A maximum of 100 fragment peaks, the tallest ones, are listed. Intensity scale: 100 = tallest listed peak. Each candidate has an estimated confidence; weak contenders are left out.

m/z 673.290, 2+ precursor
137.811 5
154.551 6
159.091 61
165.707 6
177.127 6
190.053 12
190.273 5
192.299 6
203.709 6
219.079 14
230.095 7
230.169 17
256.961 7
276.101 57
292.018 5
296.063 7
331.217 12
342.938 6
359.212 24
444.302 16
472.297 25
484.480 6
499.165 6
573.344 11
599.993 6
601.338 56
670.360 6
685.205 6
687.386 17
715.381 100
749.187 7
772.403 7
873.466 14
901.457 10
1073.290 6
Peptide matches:
- [TMT6plex]-ELENWAGS[Phospho]M (confidence 99%)
Mods: a TMT 6/10/11-plex tag on the N-terminus and phosphorylation on S8
Elemental formula: C52[13C]4H86N12[15N]O21PS
Calculated monoisotopic mass: 1344.5624 Da
Share of listed intensity explained: 78%
Cleavages seen: 5 of 8
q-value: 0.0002
Source protein: Charged multivesicular body protein 4b (CHMP4B, Q9H444)
Position in protein: 216-224
Species: Homo sapiens
Precursor neutral mass: 1344.565 Da
Order not fixed by the main ion series: A6-M9
Identified fragments: 359.212: b1, 472.297: b2, 601.338: b3, 715.381: b4, 901.457: b5, 219.079: y2-98, 276.101: y3-98, 331.217: a1, 444.302: a2, 573.344: a3, 687.386: a4, 873.466: a5, 296.063: internal-AGS[Phospho], 159.091: imm W, 230.169: cleaved tag

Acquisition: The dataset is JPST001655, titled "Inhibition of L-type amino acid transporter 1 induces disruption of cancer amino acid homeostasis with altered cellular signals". Organism(s): Homo sapiens. Conditions of this sample: material: biliary tract cancer cells; strain: KKU-100; time: 30 min; extract: Fe(III)-IMAC phosphopeptide enrichment. Protease for the digest: trypsin. Measurements were performed with Q Exactive as the instrument.